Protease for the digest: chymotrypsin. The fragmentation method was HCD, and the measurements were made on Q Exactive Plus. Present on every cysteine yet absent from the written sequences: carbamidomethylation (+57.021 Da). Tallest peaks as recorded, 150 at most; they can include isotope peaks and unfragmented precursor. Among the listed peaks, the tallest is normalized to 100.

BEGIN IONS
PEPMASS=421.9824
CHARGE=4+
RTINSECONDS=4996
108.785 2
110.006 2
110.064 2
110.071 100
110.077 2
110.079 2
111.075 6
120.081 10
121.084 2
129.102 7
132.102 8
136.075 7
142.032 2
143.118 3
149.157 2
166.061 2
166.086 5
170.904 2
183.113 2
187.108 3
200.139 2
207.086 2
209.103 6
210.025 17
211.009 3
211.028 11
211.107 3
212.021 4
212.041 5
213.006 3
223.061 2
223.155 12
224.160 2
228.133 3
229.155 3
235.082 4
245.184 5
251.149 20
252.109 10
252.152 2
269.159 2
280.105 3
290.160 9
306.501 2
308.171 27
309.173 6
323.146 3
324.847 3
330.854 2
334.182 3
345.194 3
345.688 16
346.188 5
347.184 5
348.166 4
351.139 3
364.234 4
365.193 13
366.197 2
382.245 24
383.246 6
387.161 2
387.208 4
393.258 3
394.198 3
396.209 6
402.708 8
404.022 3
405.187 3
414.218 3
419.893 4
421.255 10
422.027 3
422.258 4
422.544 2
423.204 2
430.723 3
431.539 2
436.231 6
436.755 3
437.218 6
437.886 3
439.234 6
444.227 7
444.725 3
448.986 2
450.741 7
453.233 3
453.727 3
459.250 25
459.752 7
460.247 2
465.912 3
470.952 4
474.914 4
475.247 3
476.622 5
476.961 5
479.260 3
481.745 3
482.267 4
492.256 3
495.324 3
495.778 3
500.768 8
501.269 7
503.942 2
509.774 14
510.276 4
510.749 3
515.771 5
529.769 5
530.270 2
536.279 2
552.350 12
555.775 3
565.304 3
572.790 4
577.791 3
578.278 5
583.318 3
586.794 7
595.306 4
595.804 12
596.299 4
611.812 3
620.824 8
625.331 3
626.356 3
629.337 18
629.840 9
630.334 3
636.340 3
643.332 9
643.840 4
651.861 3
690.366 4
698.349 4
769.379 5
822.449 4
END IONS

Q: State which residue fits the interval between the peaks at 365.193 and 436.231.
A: Gap: 71.038 | Match: alanine (A) | Residue mass: 71.037

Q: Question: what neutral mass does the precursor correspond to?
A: Taking the proton mass 1.00728 off the m/z and then multiplying by 4 gives 1683.900 Da.

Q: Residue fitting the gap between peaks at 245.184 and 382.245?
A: The gap equals 137.061 and corresponds to histidine (H), which has a residue mass of 137.059.

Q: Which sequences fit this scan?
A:
1. INHAPRLDTDGIHLL (prob. 0.99)

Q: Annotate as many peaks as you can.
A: 110.071 (immonium H) | 111.075 (immonium H 13C) | 132.102 (y1) | 200.139 (a2) | 209.103 (internal HA) | 211.107 (b2-NH3) | 223.155 (internal IH-CO) | 224.160 (internal IH-CO 13C) | 228.133 (b2) | 245.184 (y2) | 251.149 (internal IH) | 252.109 (internal NH) | 252.152 (internal IH 13C) | 306.501 (b8 3+) | 308.171 (internal GIH) | 309.173 (internal GIH 13C) | 323.146 (internal NHA) | 345.194 (b6 2+) | 347.184 (b3-H2O) | 348.166 (b3-NH3) | 364.234 (y3-H2O) | 365.193 (b3) | 366.197 (b3 13C) | 382.245 (y3) | 383.246 (y3 13C) | 421.255 (internal GIHL) | 422.258 (internal GIHL 13C) | 436.231 (b4) | 450.741 (b8-NH3 2+) | 459.250 (b8 2+) | 459.752 (b8 2+ 13C) | 495.324 (y4) | 500.768 (b9-H2O 2+) | 501.269 (b9-H2O 2+ 13C) | 509.774 (b9 2+) | 510.276 (b9 2+ 13C) | 552.350 (y5) | 583.318 (internal PRLDT) | 586.794 (b11-H2O 2+) | 595.804 (b11 2+) | 643.332 (b12-H2O 2+) | 643.840 (b12-H2O 2+ 13C) | 651.861 (y12-H2O 2+) | 698.349 (internal PRLDTD)

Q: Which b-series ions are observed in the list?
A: b2, b3, b4, b6, b8, b9 and b11.

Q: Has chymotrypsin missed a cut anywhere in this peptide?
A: No cut occurred after L7 and L14, so the count is 2.

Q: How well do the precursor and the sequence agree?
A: Theory gives m/z 421.9837; the error is then -3.1 ppm.